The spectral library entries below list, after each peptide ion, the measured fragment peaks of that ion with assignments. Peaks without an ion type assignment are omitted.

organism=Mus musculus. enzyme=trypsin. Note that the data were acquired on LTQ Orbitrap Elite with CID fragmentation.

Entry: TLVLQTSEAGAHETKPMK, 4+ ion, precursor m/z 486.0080
187.144|22 a2
215.139|22 b2
314.207|5 b3
427.291|2 b4
499.757|7 y9^2
505.579|3 y14^3
535.276|11 y10^2
543.275|14 y15^3
543.608|16 y15^3 isotope
576.298|100 y16^3
599.796|13 y11^2
613.986|2 y17^3
643.315|7 y12^2
656.390|2 b6
693.836|6 y13^2
748.856|2 y14-18^2
757.867|6 y14^2
Match probability: 99%